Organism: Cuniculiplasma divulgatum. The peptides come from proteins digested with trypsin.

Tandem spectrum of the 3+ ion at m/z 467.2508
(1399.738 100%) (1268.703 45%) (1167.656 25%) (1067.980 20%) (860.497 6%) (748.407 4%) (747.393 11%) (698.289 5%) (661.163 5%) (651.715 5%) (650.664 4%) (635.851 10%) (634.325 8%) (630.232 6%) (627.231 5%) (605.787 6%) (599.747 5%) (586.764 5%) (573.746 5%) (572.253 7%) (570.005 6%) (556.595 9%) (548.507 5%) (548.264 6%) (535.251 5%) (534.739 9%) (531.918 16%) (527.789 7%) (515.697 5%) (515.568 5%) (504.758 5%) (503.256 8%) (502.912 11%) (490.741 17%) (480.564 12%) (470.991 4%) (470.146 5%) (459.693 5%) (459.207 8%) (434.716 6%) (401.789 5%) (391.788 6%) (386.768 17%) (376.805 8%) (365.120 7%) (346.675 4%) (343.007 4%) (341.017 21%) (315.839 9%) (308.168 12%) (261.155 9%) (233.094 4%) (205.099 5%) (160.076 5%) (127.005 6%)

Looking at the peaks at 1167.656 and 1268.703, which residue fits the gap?
Measured gap 101.047 versus residue mass 101.048: a match to threonine (T).

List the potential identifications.
#1 MTIGHILEMIGGK (99%)

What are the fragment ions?
  205.099 a(2)+
  233.094 b(2)+
  261.155 y(3)+
  504.758 b(9)-H2O++
  527.789 y(10)++
  634.325 y(6)+
  748.407 b(7)-H2O+
  860.497 y(8)+
  1167.656 y(11)+
  1268.703 y(12)+
  1399.738 p+

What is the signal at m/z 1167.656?
For m/z 1167.656, the assignment is y(11)+: the last 11 residues (IGHILEMIGGK), charge 1+.

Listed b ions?
b2.

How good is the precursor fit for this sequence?
m/z (calc) = 467.2527; error = -4.1 ppm.

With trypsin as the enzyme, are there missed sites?
No site was missed.